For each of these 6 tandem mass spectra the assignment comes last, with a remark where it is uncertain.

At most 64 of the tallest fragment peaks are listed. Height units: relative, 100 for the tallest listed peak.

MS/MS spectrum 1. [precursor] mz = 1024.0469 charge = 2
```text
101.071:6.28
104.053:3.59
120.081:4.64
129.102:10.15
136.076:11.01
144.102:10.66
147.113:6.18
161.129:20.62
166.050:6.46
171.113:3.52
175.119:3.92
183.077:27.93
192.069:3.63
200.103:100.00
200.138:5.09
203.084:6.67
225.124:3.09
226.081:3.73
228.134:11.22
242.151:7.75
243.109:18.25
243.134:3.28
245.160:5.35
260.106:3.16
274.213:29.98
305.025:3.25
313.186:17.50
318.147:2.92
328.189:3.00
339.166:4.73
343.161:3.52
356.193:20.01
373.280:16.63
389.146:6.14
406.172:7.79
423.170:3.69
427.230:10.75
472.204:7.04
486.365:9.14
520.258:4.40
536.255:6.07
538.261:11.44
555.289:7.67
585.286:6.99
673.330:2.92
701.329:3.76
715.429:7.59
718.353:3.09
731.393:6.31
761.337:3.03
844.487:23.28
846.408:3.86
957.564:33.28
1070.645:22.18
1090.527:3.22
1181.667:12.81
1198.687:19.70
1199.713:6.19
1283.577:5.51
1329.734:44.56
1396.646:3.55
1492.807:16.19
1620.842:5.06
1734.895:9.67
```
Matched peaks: none made
Peptide: unassigned

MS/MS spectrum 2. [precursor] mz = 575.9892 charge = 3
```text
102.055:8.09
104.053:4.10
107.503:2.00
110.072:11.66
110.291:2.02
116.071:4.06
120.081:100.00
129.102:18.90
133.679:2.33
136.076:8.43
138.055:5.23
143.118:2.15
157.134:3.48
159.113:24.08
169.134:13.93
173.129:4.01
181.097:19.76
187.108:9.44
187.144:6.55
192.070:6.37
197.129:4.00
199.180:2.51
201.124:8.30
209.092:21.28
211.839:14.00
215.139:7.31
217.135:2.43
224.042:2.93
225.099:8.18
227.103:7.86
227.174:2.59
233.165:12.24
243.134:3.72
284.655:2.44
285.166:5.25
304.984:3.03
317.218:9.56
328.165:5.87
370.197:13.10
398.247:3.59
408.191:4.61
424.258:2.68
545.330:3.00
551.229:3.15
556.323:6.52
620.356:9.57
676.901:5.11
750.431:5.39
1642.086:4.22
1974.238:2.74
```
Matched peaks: 317.218 y3 +AVK, 159.113 y3(2+), 545.330 y5 +LD, 556.323 y10(2+), 620.356 y11(2+) +Q, 676.901 y12(2+) +L, 750.431 y13(2+) +F, 227.103 b2 +EP, 129.102 y1-18, 209.092 b2-18, 102.055 a1, 285.166 int QR, 120.081 imm. F
Peptide: EPFLQRPLGE(me)LDAVK
Confidence: very weak
Alternative assignments: EPFLQR(me)PLGELDAVK - very weak
Positional isomers that this scan does not fully resolve.

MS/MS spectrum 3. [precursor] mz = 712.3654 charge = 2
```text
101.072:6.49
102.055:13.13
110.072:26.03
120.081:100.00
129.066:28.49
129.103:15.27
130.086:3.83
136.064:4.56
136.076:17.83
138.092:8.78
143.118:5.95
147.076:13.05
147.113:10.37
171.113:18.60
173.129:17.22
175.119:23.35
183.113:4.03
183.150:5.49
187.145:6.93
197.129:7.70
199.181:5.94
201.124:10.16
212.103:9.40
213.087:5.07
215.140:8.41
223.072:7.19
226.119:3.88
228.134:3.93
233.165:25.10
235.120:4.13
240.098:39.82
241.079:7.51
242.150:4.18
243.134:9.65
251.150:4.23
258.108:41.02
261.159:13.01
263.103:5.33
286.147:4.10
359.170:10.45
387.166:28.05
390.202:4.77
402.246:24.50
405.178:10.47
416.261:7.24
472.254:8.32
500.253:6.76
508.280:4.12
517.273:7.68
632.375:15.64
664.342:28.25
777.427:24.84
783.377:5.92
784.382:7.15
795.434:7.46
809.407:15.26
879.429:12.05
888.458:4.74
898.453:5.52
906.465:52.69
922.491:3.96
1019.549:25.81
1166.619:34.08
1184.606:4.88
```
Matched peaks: 175.119 y1 +R, 517.273 y4 +D(me)VN, 664.342 y5 +F, 777.427 y6 +I, 906.465 y7 +E, 1019.549 y8 +I, 1166.619 y9 +F, 258.108 b2 +EQ, 405.178 b3 +F, 888.458 y7-18, 240.098 b2-18, 241.079 b2-17, 387.166 b3-18, 500.253 b4-18, 102.055 a1, 215.140 int IE-28, 233.165 int FI-28, 243.134 int IE, 261.159 int FI, 390.202 int FIE, 101.072 imm. Q, 120.081 imm. F
Peptide: EQFIEIFD(me)VNR
Confidence: weak
Alternative assignments: EQFIEIFDVNR(me) - very weak
Positional isomers that this scan does not fully resolve.

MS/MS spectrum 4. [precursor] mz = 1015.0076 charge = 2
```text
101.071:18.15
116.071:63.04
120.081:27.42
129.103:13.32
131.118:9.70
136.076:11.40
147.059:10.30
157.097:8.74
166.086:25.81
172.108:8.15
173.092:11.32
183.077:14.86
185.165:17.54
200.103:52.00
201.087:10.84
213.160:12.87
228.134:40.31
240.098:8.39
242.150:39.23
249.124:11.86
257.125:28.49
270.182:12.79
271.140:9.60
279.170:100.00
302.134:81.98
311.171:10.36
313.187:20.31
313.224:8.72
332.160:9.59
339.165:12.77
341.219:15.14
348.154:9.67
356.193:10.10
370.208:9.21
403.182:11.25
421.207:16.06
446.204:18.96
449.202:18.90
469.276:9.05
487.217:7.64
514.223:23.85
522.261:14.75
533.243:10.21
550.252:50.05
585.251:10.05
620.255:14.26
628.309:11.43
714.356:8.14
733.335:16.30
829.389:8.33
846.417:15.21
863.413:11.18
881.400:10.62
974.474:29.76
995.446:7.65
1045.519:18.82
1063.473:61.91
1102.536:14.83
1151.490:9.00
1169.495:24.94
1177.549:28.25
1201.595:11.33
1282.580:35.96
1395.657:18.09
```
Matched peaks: 166.086 y1 +F, 279.170 y2 +L, 302.134 b3 +TGE[+14.0157], 449.202 b4 +F, 550.252 b5 +T, 881.400 b8 +PYA, 995.446 b9 +N, 1169.495 b10 +C[+71.0371], 1282.580 b11 +I, 1395.657 b12 +L, 1151.490 b10-18, 421.207 a4, 228.134 int AGV, 257.125 int QAG, 270.182 int GVL, 313.187 int LQA, 332.160 int PYA, 341.219 int AGVL, 348.154 int GE[+14.0157]F, 356.193 int QAGV, 370.208 int LQAG, 446.204 int PYAN, 733.335 int PYANC[+71.0371]I, 101.071 imm. Q, 120.081 imm. F, 136.076 imm. Y
Peptide: TGE[+14.0157]FTPYANC[+71.0371]ILQAGVLF
Confidence: very weak

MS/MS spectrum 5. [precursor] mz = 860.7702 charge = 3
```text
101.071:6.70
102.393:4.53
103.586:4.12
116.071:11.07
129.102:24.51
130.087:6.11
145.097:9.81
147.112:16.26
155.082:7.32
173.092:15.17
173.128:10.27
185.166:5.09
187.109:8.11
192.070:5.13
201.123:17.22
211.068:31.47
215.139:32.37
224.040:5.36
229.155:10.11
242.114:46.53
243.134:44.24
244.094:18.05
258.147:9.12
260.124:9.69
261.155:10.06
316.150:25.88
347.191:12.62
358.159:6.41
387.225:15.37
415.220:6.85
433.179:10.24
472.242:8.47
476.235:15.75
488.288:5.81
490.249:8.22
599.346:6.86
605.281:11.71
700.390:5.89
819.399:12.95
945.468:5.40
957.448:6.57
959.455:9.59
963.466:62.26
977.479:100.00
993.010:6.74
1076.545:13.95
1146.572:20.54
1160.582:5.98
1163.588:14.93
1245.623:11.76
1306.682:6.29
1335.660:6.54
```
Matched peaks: none made
Peptide: no confident match

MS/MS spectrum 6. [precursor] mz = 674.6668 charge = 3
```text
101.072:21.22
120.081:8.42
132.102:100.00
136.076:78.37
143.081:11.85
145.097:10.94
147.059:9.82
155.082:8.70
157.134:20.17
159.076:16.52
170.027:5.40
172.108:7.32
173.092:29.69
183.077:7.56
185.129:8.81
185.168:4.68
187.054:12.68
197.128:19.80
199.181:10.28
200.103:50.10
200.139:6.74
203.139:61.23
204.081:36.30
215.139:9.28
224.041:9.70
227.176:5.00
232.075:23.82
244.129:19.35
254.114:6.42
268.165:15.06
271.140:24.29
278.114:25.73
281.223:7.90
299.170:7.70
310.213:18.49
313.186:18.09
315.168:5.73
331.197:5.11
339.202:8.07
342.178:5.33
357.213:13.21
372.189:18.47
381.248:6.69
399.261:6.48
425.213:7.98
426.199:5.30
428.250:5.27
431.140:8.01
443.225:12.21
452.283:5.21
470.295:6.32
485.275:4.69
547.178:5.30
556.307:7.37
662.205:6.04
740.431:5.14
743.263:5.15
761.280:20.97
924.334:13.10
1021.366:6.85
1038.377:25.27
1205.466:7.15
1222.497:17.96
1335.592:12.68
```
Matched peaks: 132.102 y1 +L, 203.139 y2 +A, 331.197 y3 +Q, 232.075 b2 +GC[+71.0371], 547.178 b5 +N[+0.9840]AE, 662.205 b6 +D, 761.280 b7 +V, 924.334 b8 +Y, 1038.377 b9 +N, 1222.497 b11 +LA, 1335.592 b12 +L, 185.129 y2-18, 313.186 y3-18, 556.307 y6-18, 743.263 b7-18, 1021.366 b9-17, 1205.466 b11-17, 204.081 a2, 143.081 int AA, 145.097 int TA-28, 155.082 int TA-18, 172.108 int AQ-28, 173.092 int TA, 197.128 int IT-18, 199.181 int LI-28, 200.103 int AQ, 215.139 int IT, 227.176 int LI, 244.129 int TAA, 271.140 int AAQ, 278.114 int YN, 299.170 int NLA, 342.178 int AAQA, 357.213 int ITAA, 372.189 int TAAQ, 399.261 int ALIT, 431.140 int N[+0.9840]AED, 101.072 imm. Q, 136.076 imm. Y
Peptide: GC[+71.0371]N[+0.9840]AEDVYNLALITAAQAL
Confidence: strong

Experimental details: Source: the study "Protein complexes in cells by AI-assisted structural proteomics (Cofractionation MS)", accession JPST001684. The sample is from Bacillus subtilis subsp. subtilis str. 168. The digest was prepared with trypsin. Measurements were performed with Q Exactive as the instrument.